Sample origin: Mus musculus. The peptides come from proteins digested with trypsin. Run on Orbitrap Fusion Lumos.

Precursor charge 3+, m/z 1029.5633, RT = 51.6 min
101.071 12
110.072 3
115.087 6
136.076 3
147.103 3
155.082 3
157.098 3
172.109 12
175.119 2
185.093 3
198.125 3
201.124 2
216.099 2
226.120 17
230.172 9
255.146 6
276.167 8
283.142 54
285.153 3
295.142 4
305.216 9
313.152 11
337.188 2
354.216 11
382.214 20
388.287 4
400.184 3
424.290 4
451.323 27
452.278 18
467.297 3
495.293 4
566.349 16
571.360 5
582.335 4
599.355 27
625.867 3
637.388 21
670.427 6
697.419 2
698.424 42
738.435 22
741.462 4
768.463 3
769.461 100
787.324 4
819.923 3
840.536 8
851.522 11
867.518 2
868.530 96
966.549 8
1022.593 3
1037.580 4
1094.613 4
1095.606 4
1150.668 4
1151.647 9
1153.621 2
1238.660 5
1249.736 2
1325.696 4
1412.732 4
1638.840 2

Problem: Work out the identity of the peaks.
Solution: imm Q 101.071, int PG 155.082, int SP-CO 157.098, int SP 185.093, int PQ-CO 198.125, int IS 201.124, int QS 216.099, int PQ 226.120, int PGQ 283.142, int SPQ-H2O 295.142, intact tag 305.216, int SPQ 313.152, int VPGQ 382.214, int SPQS 400.184, a1 424.290, y1 451.323, int PGQVI 495.293, y2 566.349, a2 571.360, b2 599.355, y3 637.388, a3 670.427, b3 698.424, y4 738.435, a4 741.462, b4 769.461, a5 840.536, y5 851.522, b5 868.530, y6 966.549, y7 1037.580, y8 1094.613, b8 1150.668, y10 1238.660, b9 1249.736, y11 1325.696, y12 1412.732

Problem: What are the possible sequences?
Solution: (tmtpro)-FFVAVPGQVISPQSSSGGADLTADK(tmtpro), probability 0.99

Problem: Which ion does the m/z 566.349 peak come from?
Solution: m/z 566.349 corresponds to y2, i.e. the last 2 residues (DK), charge 1+.

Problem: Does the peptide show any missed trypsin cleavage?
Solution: Count: 0.